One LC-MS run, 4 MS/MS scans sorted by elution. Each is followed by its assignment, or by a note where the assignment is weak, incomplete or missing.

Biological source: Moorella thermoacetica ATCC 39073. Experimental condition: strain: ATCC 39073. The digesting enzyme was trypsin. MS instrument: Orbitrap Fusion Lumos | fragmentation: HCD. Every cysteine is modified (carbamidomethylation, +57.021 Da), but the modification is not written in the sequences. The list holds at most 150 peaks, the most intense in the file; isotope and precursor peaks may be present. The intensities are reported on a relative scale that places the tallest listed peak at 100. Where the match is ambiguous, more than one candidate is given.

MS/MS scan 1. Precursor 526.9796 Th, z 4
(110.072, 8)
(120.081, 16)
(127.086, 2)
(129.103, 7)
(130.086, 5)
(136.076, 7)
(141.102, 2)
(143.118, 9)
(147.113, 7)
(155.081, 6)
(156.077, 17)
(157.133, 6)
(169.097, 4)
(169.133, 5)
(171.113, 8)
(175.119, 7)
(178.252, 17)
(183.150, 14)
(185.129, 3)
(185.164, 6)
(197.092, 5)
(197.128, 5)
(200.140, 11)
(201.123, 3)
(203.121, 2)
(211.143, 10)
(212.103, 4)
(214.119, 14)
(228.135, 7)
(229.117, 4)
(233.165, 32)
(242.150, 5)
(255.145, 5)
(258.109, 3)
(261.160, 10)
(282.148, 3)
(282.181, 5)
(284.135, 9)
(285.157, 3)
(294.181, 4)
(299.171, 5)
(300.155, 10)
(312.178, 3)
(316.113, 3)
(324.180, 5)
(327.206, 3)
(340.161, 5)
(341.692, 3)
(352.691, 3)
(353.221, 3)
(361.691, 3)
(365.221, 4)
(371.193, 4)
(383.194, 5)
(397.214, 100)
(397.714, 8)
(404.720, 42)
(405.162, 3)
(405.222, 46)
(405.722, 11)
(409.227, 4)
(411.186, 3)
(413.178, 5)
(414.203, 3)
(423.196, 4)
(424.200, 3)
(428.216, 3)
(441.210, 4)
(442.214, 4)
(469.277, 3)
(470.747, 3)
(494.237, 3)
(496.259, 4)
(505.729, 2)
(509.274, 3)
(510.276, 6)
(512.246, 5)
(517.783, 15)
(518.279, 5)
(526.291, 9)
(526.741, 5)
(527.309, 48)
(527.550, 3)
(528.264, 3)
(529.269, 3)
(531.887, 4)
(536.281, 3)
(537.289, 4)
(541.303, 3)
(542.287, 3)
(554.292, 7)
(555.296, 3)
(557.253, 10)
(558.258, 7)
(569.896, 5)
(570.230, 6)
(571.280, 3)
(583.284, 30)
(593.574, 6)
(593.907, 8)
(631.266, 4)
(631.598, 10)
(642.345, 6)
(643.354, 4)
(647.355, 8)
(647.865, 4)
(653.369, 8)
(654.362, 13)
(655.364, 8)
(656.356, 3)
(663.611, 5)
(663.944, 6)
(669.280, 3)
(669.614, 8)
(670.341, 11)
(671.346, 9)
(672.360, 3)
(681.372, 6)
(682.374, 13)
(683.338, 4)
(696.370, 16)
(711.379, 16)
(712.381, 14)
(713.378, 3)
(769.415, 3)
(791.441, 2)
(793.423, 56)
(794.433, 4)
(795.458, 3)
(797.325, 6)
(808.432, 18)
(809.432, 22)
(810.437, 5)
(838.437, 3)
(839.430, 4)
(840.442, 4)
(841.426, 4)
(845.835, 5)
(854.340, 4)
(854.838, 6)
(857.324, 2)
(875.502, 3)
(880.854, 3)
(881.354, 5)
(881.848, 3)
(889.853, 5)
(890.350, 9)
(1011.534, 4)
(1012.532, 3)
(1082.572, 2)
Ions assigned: y1 +K = 147.113, y2 +F = 294.181, y3 +A = 365.221, y4 +M = 496.259, y15^2+ = 854.340, y15^3+ = 569.896, y16^2+ +A = 889.853, y16^3+ = 593.574, y17^3+ +L = 631.266, y18^3+ +N = 669.280, b2 +VN = 214.119, b3 +L = 327.206, y1-18 = 129.103, y1-17 = 130.086, y15-17^2+ = 845.835, y16-18^2+ = 880.854, y16-17^2+ = 881.354, b2-17 = 197.092, Imm-H = 110.072, Imm-F = 120.081, Imm-Y = 136.076, y15^3+ isotope = 570.230, y16^3+ isotope = 593.907, y15^2+ isotope = 854.838, y16^2+ isotope = 890.350
Call: VNLADGSYHPVDSSEMAFK with a calcium ion in place of two protons (+37.947 Da); the site is not settled
Match confidence: low, 40%

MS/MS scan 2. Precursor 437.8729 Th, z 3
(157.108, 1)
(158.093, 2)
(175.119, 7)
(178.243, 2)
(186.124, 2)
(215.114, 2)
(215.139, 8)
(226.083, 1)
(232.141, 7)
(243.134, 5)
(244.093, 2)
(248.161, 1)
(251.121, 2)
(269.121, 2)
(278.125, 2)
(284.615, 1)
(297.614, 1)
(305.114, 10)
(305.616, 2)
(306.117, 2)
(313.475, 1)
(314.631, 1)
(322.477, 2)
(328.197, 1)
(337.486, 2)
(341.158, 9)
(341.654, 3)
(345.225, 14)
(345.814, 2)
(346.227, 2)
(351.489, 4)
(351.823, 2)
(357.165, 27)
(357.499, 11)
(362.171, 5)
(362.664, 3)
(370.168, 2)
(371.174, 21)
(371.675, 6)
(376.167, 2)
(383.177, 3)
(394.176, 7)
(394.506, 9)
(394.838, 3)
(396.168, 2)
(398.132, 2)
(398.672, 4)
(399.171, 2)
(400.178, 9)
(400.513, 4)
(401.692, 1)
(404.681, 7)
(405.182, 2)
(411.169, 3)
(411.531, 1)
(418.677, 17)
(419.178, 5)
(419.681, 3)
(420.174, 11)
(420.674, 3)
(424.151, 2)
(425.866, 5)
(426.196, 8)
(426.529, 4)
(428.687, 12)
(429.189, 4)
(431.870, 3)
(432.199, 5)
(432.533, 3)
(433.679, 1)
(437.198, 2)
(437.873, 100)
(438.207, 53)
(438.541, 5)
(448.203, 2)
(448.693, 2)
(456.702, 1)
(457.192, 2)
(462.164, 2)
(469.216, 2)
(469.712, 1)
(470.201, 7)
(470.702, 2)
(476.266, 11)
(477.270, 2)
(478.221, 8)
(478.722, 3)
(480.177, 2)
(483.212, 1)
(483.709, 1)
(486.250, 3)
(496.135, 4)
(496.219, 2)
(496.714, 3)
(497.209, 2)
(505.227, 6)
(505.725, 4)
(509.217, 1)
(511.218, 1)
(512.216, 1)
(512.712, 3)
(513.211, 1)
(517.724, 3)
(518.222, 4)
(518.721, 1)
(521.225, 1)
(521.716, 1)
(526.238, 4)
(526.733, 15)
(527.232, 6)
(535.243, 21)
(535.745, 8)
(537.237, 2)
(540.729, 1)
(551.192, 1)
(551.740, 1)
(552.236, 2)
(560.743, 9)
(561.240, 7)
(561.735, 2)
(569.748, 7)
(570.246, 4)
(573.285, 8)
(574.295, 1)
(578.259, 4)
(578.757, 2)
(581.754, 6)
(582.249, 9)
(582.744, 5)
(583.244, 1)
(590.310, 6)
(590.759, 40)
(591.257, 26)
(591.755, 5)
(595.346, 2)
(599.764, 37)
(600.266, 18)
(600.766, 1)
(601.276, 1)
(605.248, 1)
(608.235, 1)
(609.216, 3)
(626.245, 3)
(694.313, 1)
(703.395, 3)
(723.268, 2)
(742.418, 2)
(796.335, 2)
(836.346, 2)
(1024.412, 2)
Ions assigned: y1 +R = 175.119, y2 +G = 232.141, y3 +L = 345.225, y4 +M = 476.266, y5 +N = 590.310, y6 +L = 703.395, y7^2+ +D[Cation:Ca] = 428.687, y8^2+ +V = 478.221, y9^2+ +N = 535.243, y9^3+ = 357.165, y10^2+ +E = 599.764, y10^3+ = 400.178, b2 +LE = 243.134, b5 +NVD[Cation:Ca] = 609.216, b7 +LN = 836.346, y1-18 = 157.108, y1-17 = 158.093, y2-17 = 215.114, y3-17 = 328.197, y5-17 = 573.285, y7-17^2+ = 420.174, y8-18^2+ = 469.216, y8-17^2+ = 469.712, y9-18^2+ = 526.238, y9-17^2+ = 526.733, y10-18^2+ = 590.759, a2 = 215.139, parent-18^3+ = 431.870, parent-17^3+ = 432.199, parent^3+ = 437.873, int EN-18 = 226.083, int EN = 244.093, int NVD[Cation:Ca]L = 480.177, int ENVD[Cation:Ca] = 496.135, y3 isotope = 346.227, y9^3+ isotope = 357.499, y10^3+ isotope = 400.513, y7-17^2+ isotope = 420.674, y7^2+ isotope = 429.189, parent-17^3+ isotope = 432.533, parent^3+ isotope = 438.207, parent^3+ 2nd isotope = 438.541, y4 isotope = 477.270, y8^2+ isotope = 478.722, y9-17^2+ isotope = 527.232, y9^2+ isotope = 535.745, y10-18^2+ isotope = 591.257, y10-18^2+ 2nd isotope = 591.755, y10^2+ isotope = 600.266, y10^2+ 2nd isotope = 600.766
Call: LENVDLNMLGR with a calcium ion in place of two protons (+37.947 Da) (unlocalised)
Match confidence: fairly high, 90%

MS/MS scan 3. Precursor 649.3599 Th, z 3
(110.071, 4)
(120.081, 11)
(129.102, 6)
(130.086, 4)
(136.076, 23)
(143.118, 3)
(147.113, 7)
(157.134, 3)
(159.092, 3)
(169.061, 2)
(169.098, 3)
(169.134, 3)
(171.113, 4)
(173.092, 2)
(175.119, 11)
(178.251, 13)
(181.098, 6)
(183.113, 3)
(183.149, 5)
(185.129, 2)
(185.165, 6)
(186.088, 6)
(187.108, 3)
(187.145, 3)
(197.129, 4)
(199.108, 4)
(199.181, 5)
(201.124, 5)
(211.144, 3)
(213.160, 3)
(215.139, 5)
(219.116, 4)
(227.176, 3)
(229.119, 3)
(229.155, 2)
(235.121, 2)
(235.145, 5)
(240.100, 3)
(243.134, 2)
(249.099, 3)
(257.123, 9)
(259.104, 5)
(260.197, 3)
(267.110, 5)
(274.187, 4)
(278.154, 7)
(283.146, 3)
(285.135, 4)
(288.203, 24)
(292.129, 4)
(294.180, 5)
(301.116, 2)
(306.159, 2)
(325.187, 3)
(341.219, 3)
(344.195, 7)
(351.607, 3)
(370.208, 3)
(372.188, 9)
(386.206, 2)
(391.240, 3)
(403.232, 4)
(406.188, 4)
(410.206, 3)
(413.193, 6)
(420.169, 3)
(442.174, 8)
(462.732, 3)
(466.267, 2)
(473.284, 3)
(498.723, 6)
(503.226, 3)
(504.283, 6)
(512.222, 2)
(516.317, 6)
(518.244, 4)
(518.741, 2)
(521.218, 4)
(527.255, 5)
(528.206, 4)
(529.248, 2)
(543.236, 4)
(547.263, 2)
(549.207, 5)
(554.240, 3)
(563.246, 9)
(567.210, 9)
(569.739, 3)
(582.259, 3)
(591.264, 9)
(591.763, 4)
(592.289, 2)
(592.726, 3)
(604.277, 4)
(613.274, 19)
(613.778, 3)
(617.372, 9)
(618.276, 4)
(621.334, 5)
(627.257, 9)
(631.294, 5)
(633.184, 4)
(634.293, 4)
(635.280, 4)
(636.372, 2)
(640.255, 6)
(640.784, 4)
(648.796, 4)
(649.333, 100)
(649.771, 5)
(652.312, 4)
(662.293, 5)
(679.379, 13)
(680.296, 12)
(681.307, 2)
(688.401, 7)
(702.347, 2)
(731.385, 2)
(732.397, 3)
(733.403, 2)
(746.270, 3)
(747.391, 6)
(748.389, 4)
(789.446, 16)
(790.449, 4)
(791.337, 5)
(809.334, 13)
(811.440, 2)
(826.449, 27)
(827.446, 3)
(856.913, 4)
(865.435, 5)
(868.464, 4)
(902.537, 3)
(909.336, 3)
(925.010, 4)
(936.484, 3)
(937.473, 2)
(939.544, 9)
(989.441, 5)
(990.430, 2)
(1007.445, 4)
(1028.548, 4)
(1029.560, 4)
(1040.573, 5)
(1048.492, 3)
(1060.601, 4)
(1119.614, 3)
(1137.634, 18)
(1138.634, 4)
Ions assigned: y1 +R = 175.119, y2 +V = 274.187, y3 +E = 403.232, y4 +T = 504.283, y5 +I = 617.372, y6 +A = 688.401, y7 +T = 789.446, y8 +I = 902.537, y10 +GT = 1060.601, b2 +GQ = 186.088, b3 +A = 257.123, b4 +I = 370.208, y3-17 = 386.206, b2-17 = 169.061, b3-17 = 240.100, b5-17 = 466.267, y7 isotope = 790.449
Call: GQAIIAETTGTITAITEVR as its M+1 isotope
Match confidence: fairly high, 90%
Calculated mass: 1944.0528 Da; Matched intensity: 11%; Bonds covered: 12 of 18; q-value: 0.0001

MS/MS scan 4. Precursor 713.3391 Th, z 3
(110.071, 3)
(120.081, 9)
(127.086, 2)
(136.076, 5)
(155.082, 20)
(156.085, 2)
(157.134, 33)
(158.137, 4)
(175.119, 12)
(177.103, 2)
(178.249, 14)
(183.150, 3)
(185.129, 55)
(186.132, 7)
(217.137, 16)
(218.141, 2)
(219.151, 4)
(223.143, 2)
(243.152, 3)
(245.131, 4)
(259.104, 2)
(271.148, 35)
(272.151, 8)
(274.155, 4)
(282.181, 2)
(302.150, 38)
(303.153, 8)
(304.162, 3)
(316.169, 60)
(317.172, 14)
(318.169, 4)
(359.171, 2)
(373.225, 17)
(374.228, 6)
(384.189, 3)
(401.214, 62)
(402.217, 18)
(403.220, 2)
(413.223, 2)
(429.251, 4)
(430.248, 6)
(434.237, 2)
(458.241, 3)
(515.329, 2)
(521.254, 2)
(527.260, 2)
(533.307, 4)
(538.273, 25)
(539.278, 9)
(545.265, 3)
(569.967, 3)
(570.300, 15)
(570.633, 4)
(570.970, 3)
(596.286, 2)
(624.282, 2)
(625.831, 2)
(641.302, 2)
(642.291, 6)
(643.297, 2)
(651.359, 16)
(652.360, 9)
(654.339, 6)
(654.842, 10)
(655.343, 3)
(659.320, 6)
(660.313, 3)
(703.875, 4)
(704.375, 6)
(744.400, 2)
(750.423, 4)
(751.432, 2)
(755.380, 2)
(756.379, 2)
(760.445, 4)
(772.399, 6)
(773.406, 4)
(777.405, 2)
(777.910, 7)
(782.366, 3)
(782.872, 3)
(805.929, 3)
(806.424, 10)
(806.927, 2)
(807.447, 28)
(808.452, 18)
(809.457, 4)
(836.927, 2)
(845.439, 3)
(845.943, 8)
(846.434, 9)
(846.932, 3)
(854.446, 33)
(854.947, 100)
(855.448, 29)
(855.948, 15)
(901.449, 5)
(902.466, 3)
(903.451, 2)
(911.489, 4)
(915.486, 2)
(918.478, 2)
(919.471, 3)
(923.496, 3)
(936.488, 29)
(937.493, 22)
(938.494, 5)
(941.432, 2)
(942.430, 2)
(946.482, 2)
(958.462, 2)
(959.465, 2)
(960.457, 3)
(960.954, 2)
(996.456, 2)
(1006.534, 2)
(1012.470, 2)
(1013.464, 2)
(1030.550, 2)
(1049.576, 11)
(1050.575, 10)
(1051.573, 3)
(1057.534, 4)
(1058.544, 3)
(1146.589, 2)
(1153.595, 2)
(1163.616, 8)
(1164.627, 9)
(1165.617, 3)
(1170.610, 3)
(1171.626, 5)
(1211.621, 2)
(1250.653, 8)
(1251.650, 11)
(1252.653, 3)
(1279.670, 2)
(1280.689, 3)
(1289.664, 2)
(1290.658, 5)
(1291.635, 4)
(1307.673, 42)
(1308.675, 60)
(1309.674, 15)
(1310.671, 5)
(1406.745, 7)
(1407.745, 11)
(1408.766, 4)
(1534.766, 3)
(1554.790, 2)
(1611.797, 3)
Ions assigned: y1 +R = 175.119, y4 +TAS = 434.237, y5 +V = 533.307, y9 = 923.496, y14^2+ = 782.366, y17^2+ +DIQ = 960.457, Imm-F = 120.081, Imm-Y = 136.076, y14^2+ isotope = 782.872, y17^2+ isotope = 960.954
Call: FADIQPGDWYYGAVVTASR, carrying a sodium ion in place of a proton (+21.982 Da) at an undetermined site
Match confidence: very low, 35%